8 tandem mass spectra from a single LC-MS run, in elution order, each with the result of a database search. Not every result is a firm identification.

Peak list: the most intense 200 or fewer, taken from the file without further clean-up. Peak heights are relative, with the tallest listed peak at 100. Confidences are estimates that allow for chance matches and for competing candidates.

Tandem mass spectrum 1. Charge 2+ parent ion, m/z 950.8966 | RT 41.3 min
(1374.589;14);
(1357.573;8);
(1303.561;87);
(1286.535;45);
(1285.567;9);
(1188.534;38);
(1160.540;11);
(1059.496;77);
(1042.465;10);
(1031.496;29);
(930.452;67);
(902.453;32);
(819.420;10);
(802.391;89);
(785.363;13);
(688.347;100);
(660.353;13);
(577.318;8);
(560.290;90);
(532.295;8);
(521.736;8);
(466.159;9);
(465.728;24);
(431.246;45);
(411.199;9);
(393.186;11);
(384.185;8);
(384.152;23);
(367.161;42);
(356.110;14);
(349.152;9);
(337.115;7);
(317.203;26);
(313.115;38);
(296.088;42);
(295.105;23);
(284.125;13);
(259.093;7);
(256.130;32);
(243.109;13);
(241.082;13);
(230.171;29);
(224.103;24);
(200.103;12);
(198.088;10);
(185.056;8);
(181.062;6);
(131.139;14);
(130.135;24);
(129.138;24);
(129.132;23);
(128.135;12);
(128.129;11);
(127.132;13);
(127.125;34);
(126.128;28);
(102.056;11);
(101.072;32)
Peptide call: no reliable match

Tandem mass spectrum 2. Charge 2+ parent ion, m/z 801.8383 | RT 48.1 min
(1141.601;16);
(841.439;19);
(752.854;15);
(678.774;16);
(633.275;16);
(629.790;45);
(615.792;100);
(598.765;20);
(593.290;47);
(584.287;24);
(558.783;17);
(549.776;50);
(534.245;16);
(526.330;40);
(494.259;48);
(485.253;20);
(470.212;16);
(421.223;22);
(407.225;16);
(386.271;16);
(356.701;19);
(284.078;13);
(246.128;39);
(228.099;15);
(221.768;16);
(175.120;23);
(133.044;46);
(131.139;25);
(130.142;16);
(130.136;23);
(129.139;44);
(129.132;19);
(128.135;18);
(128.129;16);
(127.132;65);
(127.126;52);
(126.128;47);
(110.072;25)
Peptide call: no reliable match

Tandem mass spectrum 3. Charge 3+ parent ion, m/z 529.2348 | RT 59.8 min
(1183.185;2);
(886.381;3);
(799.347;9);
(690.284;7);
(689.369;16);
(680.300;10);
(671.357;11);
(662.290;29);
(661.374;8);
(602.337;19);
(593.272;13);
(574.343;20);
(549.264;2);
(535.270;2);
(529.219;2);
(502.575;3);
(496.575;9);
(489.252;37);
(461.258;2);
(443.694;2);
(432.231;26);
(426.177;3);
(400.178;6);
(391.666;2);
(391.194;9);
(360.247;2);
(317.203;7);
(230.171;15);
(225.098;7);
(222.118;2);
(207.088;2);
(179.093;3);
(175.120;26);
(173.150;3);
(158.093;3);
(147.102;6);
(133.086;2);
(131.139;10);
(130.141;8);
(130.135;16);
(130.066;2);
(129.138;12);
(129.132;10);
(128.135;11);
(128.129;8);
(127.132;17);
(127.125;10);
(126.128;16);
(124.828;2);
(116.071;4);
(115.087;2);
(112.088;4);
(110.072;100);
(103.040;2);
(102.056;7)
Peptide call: unknown

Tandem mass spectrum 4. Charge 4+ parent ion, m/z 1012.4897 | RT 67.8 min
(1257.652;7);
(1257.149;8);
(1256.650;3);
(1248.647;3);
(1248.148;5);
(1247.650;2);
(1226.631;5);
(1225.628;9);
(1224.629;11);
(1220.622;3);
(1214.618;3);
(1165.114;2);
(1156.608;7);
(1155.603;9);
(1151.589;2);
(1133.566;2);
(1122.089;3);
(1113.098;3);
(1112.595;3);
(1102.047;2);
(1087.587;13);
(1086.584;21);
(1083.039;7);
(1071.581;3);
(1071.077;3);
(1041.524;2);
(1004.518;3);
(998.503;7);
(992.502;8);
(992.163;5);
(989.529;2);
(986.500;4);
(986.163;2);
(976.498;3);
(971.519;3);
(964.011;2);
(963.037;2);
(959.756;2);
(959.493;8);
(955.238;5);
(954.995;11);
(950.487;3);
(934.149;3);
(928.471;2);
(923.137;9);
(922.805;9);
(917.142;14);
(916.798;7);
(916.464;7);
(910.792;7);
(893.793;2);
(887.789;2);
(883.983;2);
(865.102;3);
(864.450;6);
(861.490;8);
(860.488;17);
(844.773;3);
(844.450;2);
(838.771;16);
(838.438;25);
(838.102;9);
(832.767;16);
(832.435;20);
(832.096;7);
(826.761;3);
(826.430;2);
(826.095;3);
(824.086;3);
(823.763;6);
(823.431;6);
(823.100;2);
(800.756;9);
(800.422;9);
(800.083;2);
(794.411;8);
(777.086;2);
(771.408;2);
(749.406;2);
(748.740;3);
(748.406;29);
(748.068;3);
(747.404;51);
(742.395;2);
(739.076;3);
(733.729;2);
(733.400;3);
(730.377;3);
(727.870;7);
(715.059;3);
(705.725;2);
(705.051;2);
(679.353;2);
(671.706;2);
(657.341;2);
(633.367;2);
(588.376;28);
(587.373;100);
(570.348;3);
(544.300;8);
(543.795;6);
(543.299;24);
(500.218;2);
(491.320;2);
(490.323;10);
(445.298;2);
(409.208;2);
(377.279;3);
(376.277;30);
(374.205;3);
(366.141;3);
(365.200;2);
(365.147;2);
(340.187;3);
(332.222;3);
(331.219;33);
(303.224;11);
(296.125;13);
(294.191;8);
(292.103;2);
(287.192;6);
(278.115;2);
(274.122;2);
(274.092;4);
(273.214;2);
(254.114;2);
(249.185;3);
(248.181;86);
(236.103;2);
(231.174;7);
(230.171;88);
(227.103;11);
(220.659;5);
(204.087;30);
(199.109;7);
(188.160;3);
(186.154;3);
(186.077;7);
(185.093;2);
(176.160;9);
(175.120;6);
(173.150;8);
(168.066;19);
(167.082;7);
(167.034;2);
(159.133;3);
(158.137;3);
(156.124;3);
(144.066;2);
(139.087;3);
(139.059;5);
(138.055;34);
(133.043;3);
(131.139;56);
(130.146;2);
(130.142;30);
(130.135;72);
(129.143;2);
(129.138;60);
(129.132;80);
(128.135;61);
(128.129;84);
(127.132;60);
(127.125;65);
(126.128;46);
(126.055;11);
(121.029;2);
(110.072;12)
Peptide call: (+229.16)-TPRRPLLEGS(+79.97)GFFEDEDTSEGSELSPASSLRSQR - 35%
Peak labels: 175.120 [y1]; 331.219 [b1]; 365.200 [y6-17(2+)]; 657.341 [y12-17(2+)]; 303.224 [a1]; 230.171 [whole tag]; 126.128 [reporter]; 127.125 [reporter]; 127.132 [reporter]; 128.129 [reporter]; 128.135 [reporter]; 129.132 [reporter]; 129.138 [reporter]; 129.143 [reporter]; 130.135 [reporter]; 130.142 [reporter]; 130.146 [reporter]; 131.139 [reporter]; 231.174 [whole tag M+1]; 332.222 [b1 M+1]

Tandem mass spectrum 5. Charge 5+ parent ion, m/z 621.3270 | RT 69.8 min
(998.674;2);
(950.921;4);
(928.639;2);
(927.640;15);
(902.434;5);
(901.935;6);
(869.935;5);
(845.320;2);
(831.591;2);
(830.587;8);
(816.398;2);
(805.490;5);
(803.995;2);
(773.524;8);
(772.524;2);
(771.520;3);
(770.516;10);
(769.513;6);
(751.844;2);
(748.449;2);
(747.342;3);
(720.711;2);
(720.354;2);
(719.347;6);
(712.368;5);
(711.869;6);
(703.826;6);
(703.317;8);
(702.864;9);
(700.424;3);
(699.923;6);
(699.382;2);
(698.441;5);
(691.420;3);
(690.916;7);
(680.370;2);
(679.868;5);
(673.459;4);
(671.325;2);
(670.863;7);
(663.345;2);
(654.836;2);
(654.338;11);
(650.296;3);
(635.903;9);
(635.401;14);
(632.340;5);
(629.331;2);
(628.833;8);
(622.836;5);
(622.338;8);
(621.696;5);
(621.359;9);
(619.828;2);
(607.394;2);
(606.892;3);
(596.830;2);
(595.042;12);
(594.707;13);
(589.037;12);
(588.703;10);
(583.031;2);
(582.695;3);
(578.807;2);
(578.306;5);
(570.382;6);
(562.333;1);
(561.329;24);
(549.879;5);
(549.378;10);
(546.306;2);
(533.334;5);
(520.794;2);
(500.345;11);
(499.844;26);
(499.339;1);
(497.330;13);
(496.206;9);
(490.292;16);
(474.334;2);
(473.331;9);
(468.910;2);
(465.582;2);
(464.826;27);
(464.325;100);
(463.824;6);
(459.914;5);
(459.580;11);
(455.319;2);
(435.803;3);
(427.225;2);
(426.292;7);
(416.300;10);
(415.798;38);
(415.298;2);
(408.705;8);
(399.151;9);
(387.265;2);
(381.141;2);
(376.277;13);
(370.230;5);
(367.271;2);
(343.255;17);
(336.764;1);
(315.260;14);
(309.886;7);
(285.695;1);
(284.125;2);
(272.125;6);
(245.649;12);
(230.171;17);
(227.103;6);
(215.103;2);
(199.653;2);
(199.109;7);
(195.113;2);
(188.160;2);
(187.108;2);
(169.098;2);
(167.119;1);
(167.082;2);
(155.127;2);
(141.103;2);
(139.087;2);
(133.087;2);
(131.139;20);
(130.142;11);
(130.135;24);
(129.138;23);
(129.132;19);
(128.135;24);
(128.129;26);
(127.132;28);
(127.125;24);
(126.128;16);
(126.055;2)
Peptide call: no confident match

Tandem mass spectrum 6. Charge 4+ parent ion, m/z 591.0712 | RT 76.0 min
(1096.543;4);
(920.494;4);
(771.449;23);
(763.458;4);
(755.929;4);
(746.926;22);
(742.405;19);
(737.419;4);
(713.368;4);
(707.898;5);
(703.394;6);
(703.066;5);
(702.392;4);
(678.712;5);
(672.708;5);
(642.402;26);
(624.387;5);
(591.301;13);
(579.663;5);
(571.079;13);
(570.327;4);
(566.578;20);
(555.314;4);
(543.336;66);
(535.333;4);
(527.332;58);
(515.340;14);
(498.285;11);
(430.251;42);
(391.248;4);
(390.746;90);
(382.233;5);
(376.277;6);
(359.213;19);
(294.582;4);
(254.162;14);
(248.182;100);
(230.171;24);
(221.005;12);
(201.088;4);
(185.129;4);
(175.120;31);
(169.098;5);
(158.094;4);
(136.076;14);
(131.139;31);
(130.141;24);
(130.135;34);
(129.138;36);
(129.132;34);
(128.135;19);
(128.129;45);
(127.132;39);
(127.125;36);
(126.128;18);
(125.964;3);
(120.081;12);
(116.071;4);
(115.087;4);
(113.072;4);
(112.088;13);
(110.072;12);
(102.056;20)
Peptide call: no confident match

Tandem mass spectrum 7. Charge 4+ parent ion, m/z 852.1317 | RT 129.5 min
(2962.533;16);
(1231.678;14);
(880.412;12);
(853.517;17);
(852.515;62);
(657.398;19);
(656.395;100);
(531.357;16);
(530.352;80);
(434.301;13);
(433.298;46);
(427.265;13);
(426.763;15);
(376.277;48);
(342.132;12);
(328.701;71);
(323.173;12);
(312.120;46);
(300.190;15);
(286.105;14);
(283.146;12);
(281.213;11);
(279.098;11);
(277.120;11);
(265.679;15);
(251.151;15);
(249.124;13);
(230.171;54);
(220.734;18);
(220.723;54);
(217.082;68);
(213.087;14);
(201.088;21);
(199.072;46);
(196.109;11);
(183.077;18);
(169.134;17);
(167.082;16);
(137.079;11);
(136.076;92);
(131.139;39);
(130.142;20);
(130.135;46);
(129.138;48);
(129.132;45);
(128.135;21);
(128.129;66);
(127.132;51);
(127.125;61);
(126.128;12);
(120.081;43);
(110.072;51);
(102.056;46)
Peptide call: (+42.01)-ASESDTEEFYDAPEDVHLGTGYPVGS(+79.97)PGK(+229.16) - 90%
Backbone bonds with an ion: 4 of 28
From protein: WD repeat-containing protein 44 (Wdr44, Q6NVE8)
Residues whose order the peaks leave open: A1-S2, E3-S26
Peak labels: 376.277 [y1]; 433.298 [y2]; 530.352 [y3]; 265.679 [y3(2+)]; 201.088 [b2]; 300.190 [y4-98(2+)]; 656.395 [y5-98]; 328.701 [y5-98(2+)]; 426.763 [y7-98(2+)]; 183.077 [b2-18]; 312.120 [b3-18]; 199.072 [int SE-18]; 217.082 [int SE]; 249.124 [int EF-28]; 251.151 [int HL]; 277.120 [int EF]; 279.098 [int YD]; 342.132 [int PED]; 102.056 [imm E]; 110.072 [imm H]; 120.081 [imm F]; 136.076 [imm Y]; 230.171 [whole tag]; 126.128 [reporter]; 127.125 [reporter]; 127.132 [reporter]; 128.129 [reporter]; 128.135 [reporter]; 129.132 [reporter]; 129.138 [reporter]; 130.135 [reporter]; 130.142 [reporter]; 131.139 [reporter]; 137.079 [imm Y M+1]; 427.265 [y7-98(2+) M+1]; 434.301 [y2 M+1]; 531.357 [y3 M+1]; 657.398 [y5-98 M+1]

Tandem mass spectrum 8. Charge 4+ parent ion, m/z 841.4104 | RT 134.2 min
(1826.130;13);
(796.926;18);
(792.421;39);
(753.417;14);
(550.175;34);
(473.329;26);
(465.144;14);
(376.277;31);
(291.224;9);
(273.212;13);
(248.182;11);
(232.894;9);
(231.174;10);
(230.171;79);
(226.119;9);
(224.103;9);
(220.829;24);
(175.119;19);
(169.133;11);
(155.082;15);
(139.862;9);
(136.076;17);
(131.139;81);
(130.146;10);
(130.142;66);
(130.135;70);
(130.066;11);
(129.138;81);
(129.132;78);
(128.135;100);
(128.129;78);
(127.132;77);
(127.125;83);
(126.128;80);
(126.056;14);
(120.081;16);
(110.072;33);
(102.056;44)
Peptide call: unassigned

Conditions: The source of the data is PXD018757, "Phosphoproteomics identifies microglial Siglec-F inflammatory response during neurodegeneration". The sample comes from Mus musculus. Recorded for this sample: method: TMT labelled, phosphopeptide enrichment, LC-MS/MS. Proteins were proteolysed with trypsin. Fragmentation | HCD.